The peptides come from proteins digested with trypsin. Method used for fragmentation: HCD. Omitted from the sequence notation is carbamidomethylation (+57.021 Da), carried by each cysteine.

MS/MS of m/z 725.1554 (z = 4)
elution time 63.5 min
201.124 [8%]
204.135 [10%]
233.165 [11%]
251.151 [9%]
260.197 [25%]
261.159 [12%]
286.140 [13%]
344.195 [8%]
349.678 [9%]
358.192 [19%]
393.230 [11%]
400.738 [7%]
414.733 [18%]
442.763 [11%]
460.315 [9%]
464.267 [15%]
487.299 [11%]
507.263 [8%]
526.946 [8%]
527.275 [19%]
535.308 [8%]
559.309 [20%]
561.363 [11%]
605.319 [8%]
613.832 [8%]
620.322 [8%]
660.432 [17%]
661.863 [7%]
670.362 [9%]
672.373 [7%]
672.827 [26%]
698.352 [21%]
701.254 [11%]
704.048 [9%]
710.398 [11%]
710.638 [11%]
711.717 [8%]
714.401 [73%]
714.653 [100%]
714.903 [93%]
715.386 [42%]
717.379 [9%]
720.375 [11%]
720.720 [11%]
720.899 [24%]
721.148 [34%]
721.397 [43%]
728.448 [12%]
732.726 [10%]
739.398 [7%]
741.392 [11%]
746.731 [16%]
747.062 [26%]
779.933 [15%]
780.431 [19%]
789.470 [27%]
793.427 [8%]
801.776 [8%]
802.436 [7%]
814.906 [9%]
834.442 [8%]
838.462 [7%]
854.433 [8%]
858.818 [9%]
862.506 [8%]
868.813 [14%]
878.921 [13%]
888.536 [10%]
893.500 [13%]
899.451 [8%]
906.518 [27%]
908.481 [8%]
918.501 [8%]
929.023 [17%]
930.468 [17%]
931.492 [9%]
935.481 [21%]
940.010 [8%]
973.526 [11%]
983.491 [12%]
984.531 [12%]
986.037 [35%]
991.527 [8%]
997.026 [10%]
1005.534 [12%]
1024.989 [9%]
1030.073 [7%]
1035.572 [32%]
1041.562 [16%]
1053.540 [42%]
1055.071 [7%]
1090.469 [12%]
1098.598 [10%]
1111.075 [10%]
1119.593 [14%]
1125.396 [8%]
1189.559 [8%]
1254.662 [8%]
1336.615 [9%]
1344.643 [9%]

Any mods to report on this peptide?
Yes, it is modified: carbamylation on the N-terminus.

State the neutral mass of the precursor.
Neutral mass = 4 × (m/z − 1.00728) = 2896.592 Da.

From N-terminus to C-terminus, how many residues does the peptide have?
It has 26 residues.

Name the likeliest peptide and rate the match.
[Carbamyl]-HLQRHIVNANLPRTGAGMVEVTSLLK, probability 99%

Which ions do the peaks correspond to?
ion	m/z
y2	260.197
b5-NH3++	349.678
b5++	358.192
b6++	414.733
y4	460.315
b7++	464.267
int. LQRH	535.308
y5	561.363
b10-NH3++	605.319
b10++	613.832
y6	660.432
b11-NH3++	661.863
b11++	670.362
b5-NH3	698.352
b5	715.386
parent-NH3++++	720.899
parent-NH3++++ isotope	721.148
parent-NH3++++ 2nd isotope	721.397
b20+++	746.731
b20+++ isotope	747.062
y15++	779.933
y15++ isotope	780.431
y7	789.470
b14-H2O++	838.462
y24+++	868.813
y8	888.536
y17++	893.500
y25+++	906.518
y18++	929.023
b17-NH3++	931.492
b17++	940.010
y19++	986.037
b18-NH3++	997.026
b18++	1005.534
y20++	1035.572
b8	1041.562
b19++	1055.071
b20-NH3++	1111.075
b20++	1119.593
b23-NH3++	1254.662

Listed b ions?
b5, b6, b7, b8, b10, b11, b17, b18, b19 and b20.

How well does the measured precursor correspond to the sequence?
The deviation from the calculated m/z of 725.1527 is +3.7 ppm.

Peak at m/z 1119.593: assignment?
The identity of the m/z 1119.593 peak is b20++: the first 20 residues (HLQRHIVNANLPRTGAGMVE), charge 2+.